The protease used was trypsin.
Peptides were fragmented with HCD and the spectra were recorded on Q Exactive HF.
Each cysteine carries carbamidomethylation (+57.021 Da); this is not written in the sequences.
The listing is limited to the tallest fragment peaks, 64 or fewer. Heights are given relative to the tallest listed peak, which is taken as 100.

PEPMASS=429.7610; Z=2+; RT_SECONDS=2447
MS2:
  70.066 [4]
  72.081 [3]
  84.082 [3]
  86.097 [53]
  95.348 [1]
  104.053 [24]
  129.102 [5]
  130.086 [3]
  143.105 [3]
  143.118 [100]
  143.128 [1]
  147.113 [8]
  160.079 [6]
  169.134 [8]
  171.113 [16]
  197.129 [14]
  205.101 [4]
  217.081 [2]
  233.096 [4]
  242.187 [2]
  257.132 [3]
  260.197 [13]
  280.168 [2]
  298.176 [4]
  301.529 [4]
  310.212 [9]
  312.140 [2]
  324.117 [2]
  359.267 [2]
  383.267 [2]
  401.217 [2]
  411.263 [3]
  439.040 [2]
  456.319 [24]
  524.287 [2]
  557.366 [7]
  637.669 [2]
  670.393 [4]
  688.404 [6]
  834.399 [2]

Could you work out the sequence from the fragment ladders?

Precursor (2+) at m/z 429.7610: neutral mass 857.507 Da.

For the y series, read from the C-terminus and start from water plus a proton (19.018):
y1 147.113: +128.095 = K
y2 260.197: +113.084 = L/I
y3 359.267: +99.070 = V
y4 456.319: +97.052 = P
y5 557.366: +101.047 = T
y6 688.404: +131.038 = M
Step from the last y ion to MH+: 170.11 = a gap consistent with A + V, or G + L/I

From these steps alone: [170.11]MTPVLK. L = Leu or Ile.

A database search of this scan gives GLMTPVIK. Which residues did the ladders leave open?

170.11: GL, 170.106 by calculation
Whole peptide: calculated 857.504 Da, measured 857.507.

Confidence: almost certain
Fragment annotation: Imm-P 70.066, Imm-V 72.081, Imm-K-NH3 84.082, Imm-L/I 86.097, Imm-M 104.053, y1-H2O 129.102, y1-NH3 130.086, a2 143.118, y1 147.113, PV-CO internal 169.134, b2 171.113, PV internal 197.129, MT-CO internal 205.101, MT internal 233.096, y2-H2O 242.187, y2 260.197, TPV-H2O internal 280.168, TPV internal 298.176, PVI internal 310.212, y3 359.267, TPVI internal 411.263, y4 456.319, y5 557.366, y6-H2O 670.393, y6 688.404